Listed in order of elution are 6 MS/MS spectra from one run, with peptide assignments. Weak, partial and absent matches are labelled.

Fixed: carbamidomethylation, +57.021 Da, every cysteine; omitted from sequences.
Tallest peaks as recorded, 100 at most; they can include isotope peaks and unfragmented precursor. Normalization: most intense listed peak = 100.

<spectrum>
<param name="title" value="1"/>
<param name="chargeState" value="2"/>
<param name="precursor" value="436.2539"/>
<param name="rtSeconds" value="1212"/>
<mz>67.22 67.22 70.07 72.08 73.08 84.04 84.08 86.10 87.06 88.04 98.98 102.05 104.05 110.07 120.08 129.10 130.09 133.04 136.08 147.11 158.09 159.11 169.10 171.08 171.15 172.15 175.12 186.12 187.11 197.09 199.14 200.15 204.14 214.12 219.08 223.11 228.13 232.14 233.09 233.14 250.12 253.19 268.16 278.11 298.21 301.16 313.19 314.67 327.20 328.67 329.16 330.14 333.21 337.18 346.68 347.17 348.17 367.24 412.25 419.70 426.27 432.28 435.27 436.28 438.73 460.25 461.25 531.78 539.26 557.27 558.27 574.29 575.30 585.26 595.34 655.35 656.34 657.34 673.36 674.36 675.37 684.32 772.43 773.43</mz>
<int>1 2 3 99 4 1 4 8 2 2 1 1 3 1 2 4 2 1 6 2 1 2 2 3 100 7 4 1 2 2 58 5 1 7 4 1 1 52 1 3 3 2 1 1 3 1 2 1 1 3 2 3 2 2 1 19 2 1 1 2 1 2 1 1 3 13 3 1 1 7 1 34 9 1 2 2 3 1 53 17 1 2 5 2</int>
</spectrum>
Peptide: VVVNLN[+0.9840]GR (confidence 0.99)
Mass error: +1.1 ppm; Intensity explained: 88%
Fragment assignments: 175.12 y1+, 232.14 y2+, 347.17 y3+, 460.25 y4+, 574.29 y5+, 673.36 y6+, 337.18 y6++, 772.43 y7+, 199.14 b2+, 298.21 b3+, 412.25 b4+, 158.09 y1-NH3+, 329.16 y3-H2O+, 330.14 y3-NH3+, 557.27 y5-NH3+, 656.34 y6-NH3+, 328.67 y6-NH3++, 171.15 a2+, 186.12 int VN-CO, 214.12 int VN, 228.13 int NL, 313.19 int VVN, 327.20 int VNL, 72.08 imm(V), 86.10 imm(L/I), 87.06 imm(N), 73.08 imm(V) 13C, 172.15 a2+ 13C, 200.15 b2+ 13C, 233.14 y2+ 13C, 348.17 y3+ 13C, 461.25 y4+ 13C, 558.27 y5-NH3+ 13C, 575.30 y5+ 13C, 657.34 y6-NH3+ 13C, 674.36 y6+ 13C, 675.37 y6+ 13C2, 773.43 y7+ 13C

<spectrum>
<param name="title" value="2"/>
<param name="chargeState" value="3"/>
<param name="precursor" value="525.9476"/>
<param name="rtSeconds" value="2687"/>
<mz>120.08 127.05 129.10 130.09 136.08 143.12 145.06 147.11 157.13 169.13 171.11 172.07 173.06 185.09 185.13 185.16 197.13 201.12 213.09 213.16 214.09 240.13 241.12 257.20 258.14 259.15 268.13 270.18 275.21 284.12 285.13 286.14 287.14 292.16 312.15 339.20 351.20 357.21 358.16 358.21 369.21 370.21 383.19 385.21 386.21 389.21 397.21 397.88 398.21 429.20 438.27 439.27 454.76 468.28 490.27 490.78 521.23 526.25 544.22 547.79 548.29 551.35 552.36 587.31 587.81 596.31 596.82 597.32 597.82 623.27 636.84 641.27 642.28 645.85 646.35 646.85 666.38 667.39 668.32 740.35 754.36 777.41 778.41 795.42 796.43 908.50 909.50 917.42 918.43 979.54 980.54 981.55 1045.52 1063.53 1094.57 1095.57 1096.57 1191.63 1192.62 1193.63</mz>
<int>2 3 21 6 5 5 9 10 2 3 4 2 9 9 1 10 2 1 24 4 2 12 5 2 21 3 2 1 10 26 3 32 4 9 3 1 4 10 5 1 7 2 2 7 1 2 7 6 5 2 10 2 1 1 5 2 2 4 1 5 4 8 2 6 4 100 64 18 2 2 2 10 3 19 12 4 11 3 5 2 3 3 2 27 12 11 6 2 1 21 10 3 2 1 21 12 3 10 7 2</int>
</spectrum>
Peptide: N[+0.9840]GIVPDAIEDIYKK (confidence 0.98)
Mass error: +1.1 ppm; Intensity explained: 91%
Fragment assignments: 147.11 y1+, 275.21 y2+, 438.27 y3+, 551.35 y4+, 666.38 y5+, 795.42 y6+, 908.50 y7+, 454.76 y7++, 979.54 y8+, 490.27 y8++, 1094.57 y9+, 547.79 y9++, 1191.63 y10+, 596.31 y10++, 645.85 y11++, 173.06 b2+, 286.14 b3+, 385.21 b4+, 129.10 y1-H2O+, 130.09 y1-NH3+, 257.20 y2-H2O+, 777.41 y6-H2O+, 389.21 y6-H2O++, 587.31 y10-H2O++, 636.84 y11-H2O++, 268.13 b3-H2O+, 145.06 a2+, 258.14 a3+, 357.21 a4+, 143.12 int GI-CO, 157.13 int AI-CO, 169.13 int VP-CO, 171.11 int GI, 185.09 int PD-CO, 185.13 int AI, 185.16 int IV-CO, 197.13 int VP, 213.09 int PD, 213.16 int IV, 270.18 int GIV, 284.12 int PDA, 292.16 int YK, 312.15 int VPD, 358.16 int IED, 383.19 int VPDA, 397.21 int PDAI, 429.20 int DAIE, 521.23 int EDIY, 526.25 int PDAIE, 641.27 int PDAIED, 136.08 imm(Y), 214.09 int PD 13C, 259.15 a3+ 13C, 285.13 int PDA 13C, 287.14 b3+ 13C, 358.21 a4+ 13C, 386.21 b4+ 13C, 439.27 y3+ 13C, 490.78 y8++ 13C, 548.29 y9++ 13C, 552.36 y4+ 13C, 587.81 y10-H2O++ 13C, 596.82 y10++ 13C, 597.32 y10++ 13C2, 597.82 y10++ 13C3, 642.28 int PDAIED 13C, 646.35 y11++ 13C, 646.85 y11++ 13C2, 778.41 y6-H2O+ 13C, 796.43 y6+ 13C, 909.50 y7+ 13C, 980.54 y8+ 13C, 981.55 y8+ 13C2, 1095.57 y9+ 13C, 1096.57 y9+ 13C2, 1192.62 y10+ 13C, 1193.63 y10+ 13C2

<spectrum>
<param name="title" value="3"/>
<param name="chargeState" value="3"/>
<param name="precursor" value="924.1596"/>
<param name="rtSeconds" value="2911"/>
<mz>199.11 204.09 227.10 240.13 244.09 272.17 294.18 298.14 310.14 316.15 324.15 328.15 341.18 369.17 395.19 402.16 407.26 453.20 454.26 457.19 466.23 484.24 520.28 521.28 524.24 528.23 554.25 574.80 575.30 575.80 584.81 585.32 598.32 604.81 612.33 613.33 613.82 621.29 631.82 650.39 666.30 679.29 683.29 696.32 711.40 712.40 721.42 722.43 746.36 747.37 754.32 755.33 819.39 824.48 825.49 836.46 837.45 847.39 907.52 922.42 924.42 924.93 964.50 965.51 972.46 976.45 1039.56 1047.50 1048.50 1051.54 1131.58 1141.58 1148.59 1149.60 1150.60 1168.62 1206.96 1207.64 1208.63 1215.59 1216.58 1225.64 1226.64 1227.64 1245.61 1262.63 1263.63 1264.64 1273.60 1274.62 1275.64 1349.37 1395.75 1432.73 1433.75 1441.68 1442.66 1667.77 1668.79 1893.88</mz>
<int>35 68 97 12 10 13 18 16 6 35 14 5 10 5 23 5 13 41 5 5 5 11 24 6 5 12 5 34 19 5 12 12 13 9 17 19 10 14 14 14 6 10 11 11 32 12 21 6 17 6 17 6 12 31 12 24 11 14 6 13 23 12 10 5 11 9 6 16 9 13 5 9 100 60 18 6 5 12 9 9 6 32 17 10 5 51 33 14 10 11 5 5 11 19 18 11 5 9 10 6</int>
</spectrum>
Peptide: VPAATSAIITNEGIGINPSQN[+0.9840]AGSVFLK (confidence 0.98)
Mass error: +0.8 ppm; Intensity explained: 44%
Fragment assignments: 407.26 y3+, 650.39 y6+, 721.42 y7+, 836.46 y8+, 964.50 y9+, 1051.54 y10+, 1148.59 y11+, 574.80 y11++, 1262.63 y12+, 631.82 y12++, 1432.73 y14+, 598.32 b7+, 711.40 b8+, 824.48 b9+, 1168.62 b12+, 1225.64 b13+, 1395.75 b15+, 1245.61 y12-NH3+, 907.52 b10-H2O+, 1207.64 b13-H2O+, 240.13 int PAA, 244.09 int N[+0.9840]AG, 341.18 int PAAT, 402.16 int TNEG, 575.30 y11++ 13C, 575.80 y11++ 13C2, 712.40 b8+ 13C, 722.43 y7+ 13C, 825.49 b9+ 13C, 965.51 y9+ 13C, 1149.60 y11+ 13C, 1150.60 y11+ 13C2, 1226.64 b13+ 13C, 1227.64 b13+ 13C2, 1263.63 y12+ 13C, 1264.64 y12+ 13C2

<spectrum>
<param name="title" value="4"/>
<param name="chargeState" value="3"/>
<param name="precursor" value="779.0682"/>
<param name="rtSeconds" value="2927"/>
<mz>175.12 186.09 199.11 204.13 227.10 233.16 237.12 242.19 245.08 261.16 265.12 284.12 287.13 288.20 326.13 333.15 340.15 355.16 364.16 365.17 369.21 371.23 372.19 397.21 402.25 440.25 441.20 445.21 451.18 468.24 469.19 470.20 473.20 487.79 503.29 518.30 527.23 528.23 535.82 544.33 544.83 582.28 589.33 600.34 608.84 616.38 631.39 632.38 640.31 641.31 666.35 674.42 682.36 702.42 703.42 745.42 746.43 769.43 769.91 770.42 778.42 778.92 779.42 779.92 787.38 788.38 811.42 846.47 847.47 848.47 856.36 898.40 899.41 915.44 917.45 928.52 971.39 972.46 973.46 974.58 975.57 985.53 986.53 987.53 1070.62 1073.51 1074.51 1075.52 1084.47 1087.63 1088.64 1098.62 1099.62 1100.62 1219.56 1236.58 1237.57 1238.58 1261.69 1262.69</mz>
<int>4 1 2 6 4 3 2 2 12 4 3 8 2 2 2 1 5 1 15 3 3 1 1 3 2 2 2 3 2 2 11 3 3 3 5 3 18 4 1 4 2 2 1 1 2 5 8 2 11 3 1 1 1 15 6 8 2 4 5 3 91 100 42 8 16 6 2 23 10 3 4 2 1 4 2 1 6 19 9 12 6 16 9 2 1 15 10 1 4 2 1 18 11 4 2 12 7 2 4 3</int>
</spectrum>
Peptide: KELFIAPEGIYTGQFLYCGK with an M+1 precursor (confidence 0.99)
Intensity explained: 41%
Fragment assignments: 204.13 y2+, 364.16 y3+, 527.23 y4+, 640.31 y5+, 787.38 y6+, 915.44 y7+, 972.46 y8+, 1073.51 y9+, 1236.58 y10+, 371.23 b3+, 518.30 b4+, 631.39 b5+, 702.42 b6+, 928.52 b8+, 985.53 b9+, 1098.62 b10+, 1261.69 b11+, 898.40 y7-NH3+, 674.42 a6+, 1070.62 a10+, 186.09 int GQ, 199.11 int PE-CO, 227.10 int PE, 233.16 int LF-CO, 237.12 int YT-CO, 261.16 int LF, 265.12 int YT, 284.12 int PEG, 287.13 int TGQ, 333.15 int GQF, 355.16 int APEG, 397.21 int PEGI, 365.17 y3+ 13C, 528.23 y4+ 13C, 641.31 y5+ 13C, 703.42 b6+ 13C, 788.38 y6+ 13C, 899.41 y7-NH3+ 13C, 973.46 y8+ 13C, 986.53 b9+ 13C, 987.53 b9+ 13C2, 1074.51 y9+ 13C, 1075.52 y9+ 13C2, 1099.62 b10+ 13C, 1100.62 b10+ 13C2, 1237.57 y10+ 13C, 1238.58 y10+ 13C2, 1262.69 b11+ 13C

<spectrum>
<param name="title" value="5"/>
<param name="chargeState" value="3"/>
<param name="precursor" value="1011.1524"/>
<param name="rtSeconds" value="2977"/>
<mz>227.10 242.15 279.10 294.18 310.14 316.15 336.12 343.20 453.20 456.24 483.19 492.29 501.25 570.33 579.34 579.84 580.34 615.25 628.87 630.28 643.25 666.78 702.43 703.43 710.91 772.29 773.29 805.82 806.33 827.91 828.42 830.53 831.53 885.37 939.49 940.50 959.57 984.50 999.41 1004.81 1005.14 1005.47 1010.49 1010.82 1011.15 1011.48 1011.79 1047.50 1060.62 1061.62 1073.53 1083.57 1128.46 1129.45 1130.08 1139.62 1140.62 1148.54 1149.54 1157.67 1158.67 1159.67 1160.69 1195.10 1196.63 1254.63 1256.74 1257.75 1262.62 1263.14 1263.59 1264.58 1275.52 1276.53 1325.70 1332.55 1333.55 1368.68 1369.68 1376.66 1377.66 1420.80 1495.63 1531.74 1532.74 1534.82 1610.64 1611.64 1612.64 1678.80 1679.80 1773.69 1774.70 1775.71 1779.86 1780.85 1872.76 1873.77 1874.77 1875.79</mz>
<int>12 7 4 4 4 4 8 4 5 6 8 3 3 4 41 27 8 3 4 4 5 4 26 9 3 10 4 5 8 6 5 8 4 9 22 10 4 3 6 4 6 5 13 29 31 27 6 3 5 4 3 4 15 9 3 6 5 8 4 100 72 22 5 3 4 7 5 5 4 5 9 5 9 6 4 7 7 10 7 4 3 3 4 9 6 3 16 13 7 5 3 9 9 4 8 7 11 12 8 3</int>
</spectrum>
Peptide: DDFQHELNEFGYDYVPTEKPIVFAR with an M+2 precursor (confidence 0.99)
Intensity explained: 64%
Fragment assignments: 492.29 y4+, 702.43 y6+, 830.53 y7+, 959.57 y8+, 1060.62 y9+, 1157.67 y10+, 579.34 y10++, 1256.74 y11+, 628.87 y11++, 1534.82 y13+, 1262.62 y21++, 643.25 b5+, 772.29 b6+, 885.37 b7+, 999.41 b8+, 1128.46 b9+, 1275.52 b10+, 1332.55 b11+, 666.78 b11++, 1495.63 b12+, 1610.64 b13+, 805.82 b13++, 1773.69 b14+, 1872.76 b15+, 570.33 y10-H2O++, 615.25 a5+, 1004.81 parent-NH3+++, 279.10 int YD, 336.12 int GYD, 456.24 int PTEK, 483.19 int FGYD, 579.84 y10++ 13C, 580.34 y10++ 13C2, 703.43 y6+ 13C, 773.29 b6+ 13C, 806.33 b13++ 13C, 831.53 y7+ 13C, 1005.14 parent-NH3+++ 13C, 1005.47 parent-NH3+++ 13C2, 1061.62 y9+ 13C, 1129.45 b9+ 13C, 1158.67 y10+ 13C, 1159.67 y10+ 13C2, 1257.75 y11+ 13C, 1263.14 y21++ 13C, 1276.53 b10+ 13C, 1333.55 b11+ 13C, 1611.64 b13+ 13C, 1612.64 b13+ 13C2, 1774.70 b14+ 13C, 1775.71 b14+ 13C2, 1873.77 b15+ 13C, 1874.77 b15+ 13C2

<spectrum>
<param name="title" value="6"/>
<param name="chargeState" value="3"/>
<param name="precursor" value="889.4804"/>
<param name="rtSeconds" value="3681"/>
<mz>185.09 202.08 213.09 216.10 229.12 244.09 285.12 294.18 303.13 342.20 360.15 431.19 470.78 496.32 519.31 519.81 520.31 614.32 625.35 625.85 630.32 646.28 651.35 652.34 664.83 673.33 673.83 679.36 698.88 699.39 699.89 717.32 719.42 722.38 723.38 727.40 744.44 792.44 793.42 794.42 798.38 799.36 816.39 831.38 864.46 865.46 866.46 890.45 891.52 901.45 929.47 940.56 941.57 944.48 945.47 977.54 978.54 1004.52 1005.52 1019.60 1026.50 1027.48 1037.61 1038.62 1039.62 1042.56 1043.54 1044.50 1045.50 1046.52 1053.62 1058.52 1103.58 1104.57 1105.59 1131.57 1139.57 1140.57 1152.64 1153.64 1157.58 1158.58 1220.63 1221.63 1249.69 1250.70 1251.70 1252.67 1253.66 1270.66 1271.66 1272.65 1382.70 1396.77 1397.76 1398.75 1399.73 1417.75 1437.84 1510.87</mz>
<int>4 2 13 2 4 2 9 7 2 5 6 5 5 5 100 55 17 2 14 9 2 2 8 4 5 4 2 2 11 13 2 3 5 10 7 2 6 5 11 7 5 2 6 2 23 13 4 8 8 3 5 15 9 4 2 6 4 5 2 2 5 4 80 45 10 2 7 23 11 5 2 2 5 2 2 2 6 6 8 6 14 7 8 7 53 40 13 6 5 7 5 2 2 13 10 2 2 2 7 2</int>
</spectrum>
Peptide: not identified

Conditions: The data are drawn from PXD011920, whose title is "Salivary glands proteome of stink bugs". Salivary glands of four mature females per species dissected, sonicated in extraction buffer, centrifuged; reduced, alkylated, 2D Clean-Up Kit, in-solution trypsin digestion; nanoLC-ESI Q Exactive Plus, positive mode. Enzyme: trypsin. MS instrument: Q Exactive Plus.